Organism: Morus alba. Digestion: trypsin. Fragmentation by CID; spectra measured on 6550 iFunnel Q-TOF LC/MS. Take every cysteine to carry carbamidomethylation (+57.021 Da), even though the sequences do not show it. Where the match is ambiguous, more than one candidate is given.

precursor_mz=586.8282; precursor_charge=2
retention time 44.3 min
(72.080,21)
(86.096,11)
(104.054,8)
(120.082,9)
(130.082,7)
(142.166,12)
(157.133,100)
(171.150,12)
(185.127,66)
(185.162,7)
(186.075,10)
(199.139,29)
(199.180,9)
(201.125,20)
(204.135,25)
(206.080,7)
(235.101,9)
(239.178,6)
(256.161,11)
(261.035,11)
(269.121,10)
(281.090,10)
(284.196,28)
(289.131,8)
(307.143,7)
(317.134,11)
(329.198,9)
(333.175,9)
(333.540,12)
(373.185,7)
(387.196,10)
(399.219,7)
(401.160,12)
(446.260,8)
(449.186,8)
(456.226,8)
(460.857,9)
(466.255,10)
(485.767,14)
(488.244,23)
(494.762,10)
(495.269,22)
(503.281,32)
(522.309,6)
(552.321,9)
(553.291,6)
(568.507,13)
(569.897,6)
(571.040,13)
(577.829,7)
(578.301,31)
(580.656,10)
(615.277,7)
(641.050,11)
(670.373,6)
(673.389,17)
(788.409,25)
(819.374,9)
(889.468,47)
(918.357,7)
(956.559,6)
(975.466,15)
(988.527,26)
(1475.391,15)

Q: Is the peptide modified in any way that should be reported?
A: No, there is none to report.

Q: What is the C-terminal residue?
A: K, that is, lysine.

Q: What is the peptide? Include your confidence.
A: ALVTDAVGIEGK
ID confidence: 99%

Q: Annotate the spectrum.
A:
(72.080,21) imm(V)
(86.096,11) imm(L/I)
(104.054,8) ?
(120.082,9) ?
(130.082,7) ?
(142.166,12) ?
(157.133,100) a2
(171.150,12) ?
(185.127,66) b2
(185.162,7) ?
(186.075,10) ?
(199.139,29) ?
(199.180,9) ?
(201.125,20) ?
(204.135,25) y2
(206.080,7) ?
(235.101,9) ?
(239.178,6) ?
(256.161,11) ?
(261.035,11) ?
(269.121,10) ?
(281.090,10) ?
(284.196,28) b3
(289.131,8) ?
(307.143,7) ?
(317.134,11) ?
(329.198,9) ?
(333.175,9) y3
(333.540,12) ?
(373.185,7) ?
(387.196,10) ?
(399.219,7) internal VGIE
(401.160,12) ?
(446.260,8) y4
(449.186,8) ?
(456.226,8) ?
(460.857,9) ?
(466.255,10) ?
(485.767,14) y10-H2O 2+
(488.244,23) ?
(494.762,10) y10 2+
(495.269,22) ?
(503.281,32) y5
(522.309,6) ?
(552.321,9) ?
(553.291,6) b6-H2O
(568.507,13) ?
(569.897,6) ?
(571.040,13) ?
(577.829,7) precursor-H2O 2+
(578.301,31) ?
(580.656,10) ?
(615.277,7) ?
(641.050,11) ?
(670.373,6) b7
(673.389,17) y7
(788.409,25) y8
(819.374,9) ?
(889.468,47) y9
(918.357,7) ?
(956.559,6) ?
(975.466,15) ?
(988.527,26) y10
(1475.391,15) ?

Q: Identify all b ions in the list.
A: b2, b3 and b7.